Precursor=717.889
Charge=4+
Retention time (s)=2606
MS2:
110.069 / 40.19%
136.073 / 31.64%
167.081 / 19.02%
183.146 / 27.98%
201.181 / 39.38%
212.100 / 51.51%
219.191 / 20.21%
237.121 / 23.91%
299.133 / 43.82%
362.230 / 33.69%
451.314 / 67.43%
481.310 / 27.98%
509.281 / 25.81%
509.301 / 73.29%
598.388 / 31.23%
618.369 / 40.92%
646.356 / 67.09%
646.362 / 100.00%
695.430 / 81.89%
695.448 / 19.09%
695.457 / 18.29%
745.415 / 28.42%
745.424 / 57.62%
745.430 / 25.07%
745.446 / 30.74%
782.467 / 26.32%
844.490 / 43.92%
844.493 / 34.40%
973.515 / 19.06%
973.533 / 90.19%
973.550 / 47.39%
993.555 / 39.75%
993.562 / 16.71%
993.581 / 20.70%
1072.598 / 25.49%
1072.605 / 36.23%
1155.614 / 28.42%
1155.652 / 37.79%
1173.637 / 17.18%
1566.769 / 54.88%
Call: [+304.2054]-GFHVVEVTYDDVPIPNSPFK[+304.2054]
Confidence: 0.99
Competing matches: n/a
Theoretical neutral mass: 2867.5319 Da
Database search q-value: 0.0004
Source protein: Filamin-B (Flnb, Q80X90)
Taxon: Mus musculus
Precursor neutral mass: 2867.527 Da
Order not shown by the fragments: Y9-D11, V12-I14, P15-N16
What each peak is: 451.314 y(1); 598.388 y(2); 695.448 y(3); 782.467 y(4); 993.562 y(6); 362.230 b(1); 509.301 b(2); 646.362 b(3); 745.430 b(4); 844.493 b(5); 973.533 b(6); 1072.605 b(7); 1173.637 b(8); 1566.769 b(11); 1155.652 b(8)-H2O; 481.310 a(2); 618.369 a(3); 212.100 int(PN); 299.133 int(PNS); 110.069 immonium H; 136.073 immonium Y

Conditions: This sample is of Mus musculus origin. Conditions of this sample: material: cultured fibroblast cells; time: 24 h treatment; medium: DMEM with 10% fetal bovine serum; mixed in run: normal NIH-3T3 and Ras-transformed NIH-3T3 cells treated with vehicle (DMSO), geldanamycin, PU-H71 or pochoxime A. The protease used was trypsin. Which instrument? TripleTOF 5600.